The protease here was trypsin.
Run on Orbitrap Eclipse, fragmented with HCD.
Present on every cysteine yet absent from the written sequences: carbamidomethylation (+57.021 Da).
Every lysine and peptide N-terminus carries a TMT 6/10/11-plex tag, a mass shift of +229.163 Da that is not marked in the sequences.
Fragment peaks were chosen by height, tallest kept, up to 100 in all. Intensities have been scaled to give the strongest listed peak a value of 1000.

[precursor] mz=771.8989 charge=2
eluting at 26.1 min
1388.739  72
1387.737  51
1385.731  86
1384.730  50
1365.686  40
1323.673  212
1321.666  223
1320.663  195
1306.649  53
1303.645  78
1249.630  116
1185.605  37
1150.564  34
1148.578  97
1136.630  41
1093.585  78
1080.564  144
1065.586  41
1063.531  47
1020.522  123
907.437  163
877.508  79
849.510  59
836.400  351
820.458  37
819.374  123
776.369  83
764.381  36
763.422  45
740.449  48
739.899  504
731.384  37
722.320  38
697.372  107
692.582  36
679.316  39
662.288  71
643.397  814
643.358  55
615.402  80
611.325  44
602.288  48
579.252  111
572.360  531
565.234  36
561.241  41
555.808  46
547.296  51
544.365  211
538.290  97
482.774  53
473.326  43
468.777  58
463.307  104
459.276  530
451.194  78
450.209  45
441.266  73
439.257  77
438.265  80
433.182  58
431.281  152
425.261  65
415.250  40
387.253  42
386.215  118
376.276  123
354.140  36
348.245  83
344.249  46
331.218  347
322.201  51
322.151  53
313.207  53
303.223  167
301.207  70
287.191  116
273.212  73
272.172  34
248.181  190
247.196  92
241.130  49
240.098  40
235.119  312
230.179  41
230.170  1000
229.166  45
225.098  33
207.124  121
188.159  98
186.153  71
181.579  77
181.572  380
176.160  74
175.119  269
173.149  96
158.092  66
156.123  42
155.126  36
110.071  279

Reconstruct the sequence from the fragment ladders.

Precursor m/z 771.8989 at 2+ works out to 1541.783 Da neutral mass.

Starting from water plus a proton (19.018), the y series reads from the C-terminus:
y1 175.119: +156.101 = R
y2 322.151: +147.032 = M(+15.99)
y3 450.209: +128.058 = Q
y4 579.252: +129.043 = E
Remainder from the last y ion to MH+: 963.54 = a gap (residues unknown)

Reading from the N-terminal end, the b series starts at a proton (1.007):
b1 331.218: +330.211 = T with the terminal +229.16
b2 459.276: +128.058 = Q
b3 572.360: +113.084 = L/I
b4 643.397: +71.037 = A
b5 740.449: +97.052 = P
b6 877.508: +137.059 = H
b8 1093.585: +216.077 = a gap that could be D + T, or E + S
MH+ minus water minus the last b ion: 431.19 = a gap (residues unknown)

The complement of y 579.252 lies 87.04 from b 877.508: S

The sequence assigned to this spectrum is TQLAPHSEQM[+15.9949]R, and its computed mass is 1541.782 Da. The mass differences alone cannot distinguish L from I.

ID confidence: 99%
Explained peaks:
175.119 y1 +R
322.151 y2 +M[+15.9949]
450.209 y3 +Q
579.252 y4 +E
331.218 b1 +T
459.276 b2 +Q
572.360 b3 +L
643.397 b4 +A
740.449 b5 +P
877.508 b6 +H
439.257 b6²⁺
482.774 b7²⁺ +S
1093.585 b8 +E
547.296 b8²⁺
611.325 b9²⁺ +Q
158.092 y1-NH3
386.215 y3-CH4SO
433.182 y3-NH3
561.241 y4-H2O
602.288 y5-CH4SO
836.400 y7-CH4SO
907.437 y8-CH4SO
1020.522 y9-CH4SO
1148.578 y10-CH4SO
441.266 b2-H2O
538.290 b8-H2O²⁺
303.223 a1
431.281 a2
544.365 a3
615.402 a4
849.510 a6
1065.586 a8
739.899 prec-CH4SO²⁺
354.140 internal HSE
451.194 internal PHSE
110.071 imm H
230.170 cleaved tag